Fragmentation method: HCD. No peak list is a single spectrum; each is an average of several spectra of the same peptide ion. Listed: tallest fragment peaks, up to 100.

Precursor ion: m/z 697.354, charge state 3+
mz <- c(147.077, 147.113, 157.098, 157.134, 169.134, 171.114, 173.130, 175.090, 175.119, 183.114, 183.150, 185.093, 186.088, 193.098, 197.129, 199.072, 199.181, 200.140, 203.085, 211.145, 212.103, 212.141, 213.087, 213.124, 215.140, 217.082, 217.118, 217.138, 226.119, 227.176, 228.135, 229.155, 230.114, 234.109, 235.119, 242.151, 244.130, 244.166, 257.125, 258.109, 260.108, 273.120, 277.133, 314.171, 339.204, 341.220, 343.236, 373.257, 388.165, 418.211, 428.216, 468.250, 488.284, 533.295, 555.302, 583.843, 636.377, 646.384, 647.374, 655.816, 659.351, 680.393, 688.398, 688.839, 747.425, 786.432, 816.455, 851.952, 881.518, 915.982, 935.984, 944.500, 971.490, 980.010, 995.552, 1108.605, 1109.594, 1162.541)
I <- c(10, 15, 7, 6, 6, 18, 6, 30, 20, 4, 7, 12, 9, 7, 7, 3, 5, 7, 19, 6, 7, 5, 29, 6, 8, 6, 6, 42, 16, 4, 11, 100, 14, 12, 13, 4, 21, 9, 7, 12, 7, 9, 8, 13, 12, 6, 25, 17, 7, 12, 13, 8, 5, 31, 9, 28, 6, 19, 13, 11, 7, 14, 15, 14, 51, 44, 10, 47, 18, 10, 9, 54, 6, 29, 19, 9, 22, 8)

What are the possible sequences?
MAGQMGNERVTVQSLDVVR (confidence 0.99)

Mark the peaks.
- y1, 175.12
- y3, 373.26
- y4, 488.28
- y6, 688.40
- y7, 816.46
- y11²⁺, 636.38
- y14²⁺, 786.43
- y15²⁺, 851.95
- y16²⁺, 915.98
- y17²⁺, 944.50
- y18²⁺, 980.01
- b2, 203.09
- b3, 260.11
- b4, 388.17
- y17-NH3²⁺, 935.98
- y18-NH3²⁺, 971.49
- a2, 175.09
- internal-AGQ, 257.13
- internal-DVV, 314.17

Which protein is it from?
Large ribosomal subunit protein uL3 (rplC, P60438), residues 161 to 179.

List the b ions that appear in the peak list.
b2, b3 and b4.

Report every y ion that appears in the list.
y1, y3, y4, y6, y7, y11, y14, y15, y16, y17 and y18.

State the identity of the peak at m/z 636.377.
m/z 636.377 is assigned as y11²⁺, that is, the last 11 residues (RVTVQSLDVVR), charge 2+.